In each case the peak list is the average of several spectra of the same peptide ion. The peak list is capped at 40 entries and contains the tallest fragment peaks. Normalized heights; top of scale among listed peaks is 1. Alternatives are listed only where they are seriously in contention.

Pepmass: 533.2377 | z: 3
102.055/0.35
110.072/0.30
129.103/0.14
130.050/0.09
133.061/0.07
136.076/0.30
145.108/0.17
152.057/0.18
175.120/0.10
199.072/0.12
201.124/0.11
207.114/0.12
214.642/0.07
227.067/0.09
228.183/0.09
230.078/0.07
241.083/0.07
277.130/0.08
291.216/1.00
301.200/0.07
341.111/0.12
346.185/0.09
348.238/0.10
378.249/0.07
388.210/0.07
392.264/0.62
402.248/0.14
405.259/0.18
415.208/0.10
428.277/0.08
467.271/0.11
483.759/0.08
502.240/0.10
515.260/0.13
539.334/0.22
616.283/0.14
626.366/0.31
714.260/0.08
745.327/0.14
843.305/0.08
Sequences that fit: {"(itraq4)-SNS(ph)SNEESFTK(itraq4)": 0.70, "(itraq4)-SNSS(ph)NEESFTK(itraq4)": 0.20}
Fragment matches (first sequence): y1 (291.216), y2 (392.264), y3 (539.334), y4 (626.366), b2 (346.185), b5 (714.260), b6 (843.305), b3-H3PO4 (415.208), b4-H3PO4 (502.240), b5-H3PO4 (616.283), b6-H3PO4 (745.327), Imm-E (102.055), whole tag (145.108)

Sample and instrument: The analysed material came from Plasmodium falciparum. Fragmented by HCD.